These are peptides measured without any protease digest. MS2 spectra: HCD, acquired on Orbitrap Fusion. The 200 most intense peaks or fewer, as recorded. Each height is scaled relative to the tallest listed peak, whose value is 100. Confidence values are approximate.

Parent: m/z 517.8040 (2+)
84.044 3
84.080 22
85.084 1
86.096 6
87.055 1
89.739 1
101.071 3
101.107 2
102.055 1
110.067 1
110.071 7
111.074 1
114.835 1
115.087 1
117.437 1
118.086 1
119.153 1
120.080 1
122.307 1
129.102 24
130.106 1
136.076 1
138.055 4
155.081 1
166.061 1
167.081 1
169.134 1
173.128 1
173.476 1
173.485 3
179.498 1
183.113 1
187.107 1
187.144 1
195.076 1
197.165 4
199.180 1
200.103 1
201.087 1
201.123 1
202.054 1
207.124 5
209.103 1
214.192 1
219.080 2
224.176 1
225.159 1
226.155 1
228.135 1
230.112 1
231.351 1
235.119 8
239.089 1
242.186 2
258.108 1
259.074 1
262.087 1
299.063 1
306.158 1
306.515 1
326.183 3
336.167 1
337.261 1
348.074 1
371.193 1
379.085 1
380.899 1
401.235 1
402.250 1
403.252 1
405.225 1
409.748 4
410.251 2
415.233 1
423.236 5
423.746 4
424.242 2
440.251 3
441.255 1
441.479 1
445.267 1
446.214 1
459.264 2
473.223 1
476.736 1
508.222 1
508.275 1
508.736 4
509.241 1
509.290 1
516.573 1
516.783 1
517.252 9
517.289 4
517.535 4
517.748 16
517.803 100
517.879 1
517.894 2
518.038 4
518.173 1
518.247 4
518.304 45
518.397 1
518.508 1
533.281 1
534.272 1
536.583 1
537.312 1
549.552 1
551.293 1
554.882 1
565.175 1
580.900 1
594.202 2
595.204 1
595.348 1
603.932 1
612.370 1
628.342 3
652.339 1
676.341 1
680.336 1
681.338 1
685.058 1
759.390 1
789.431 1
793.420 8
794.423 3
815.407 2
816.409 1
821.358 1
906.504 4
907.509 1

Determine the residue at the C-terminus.
That is valine (V).

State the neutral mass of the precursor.
It is 1033.593 Da, since (m/z − 1.00728) × 2 gives that value.

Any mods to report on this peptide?
None.

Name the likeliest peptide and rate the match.
KILEQPHAV (0.99)

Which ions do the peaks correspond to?
118.086 -> y1+ | 326.183 -> y3+ | 423.236 -> y4+ | 551.293 -> y5+ | 680.336 -> y6+ | 793.420 -> y7+ | 906.504 -> y8+ | 242.186 -> b2+ | 612.370 -> b5+ | 423.746 -> b7++ | 459.264 -> b8++ | 405.225 -> y4-H2O+ | 534.272 -> y5-NH3+ | 224.176 -> b2-H2O+ | 225.159 -> b2-NH3+ | 337.261 -> b3-H2O+ | 595.348 -> b5-NH3+ | 415.233 -> b7-NH3++ | 101.107 -> a1+ | 214.192 -> a2+ | 509.290 -> parent-NH3++ | 517.803 -> parent++ | 306.158 -> internal-PHA | 371.193 -> internal-LEQ | 84.044 -> E-H2O immonium | 84.080 -> K-NH3 immonium | 86.096 -> L/I immonium | 101.071 -> Q immonium | 102.055 -> E immonium | 110.071 -> H immonium | 85.084 -> K-NH3 immonium M+1 | 111.074 -> H immonium M+1 | 424.242 -> y4+ M+1 | 681.338 -> y6+ M+1 | 794.423 -> y7+ M+1 | 907.509 -> y8+ M+1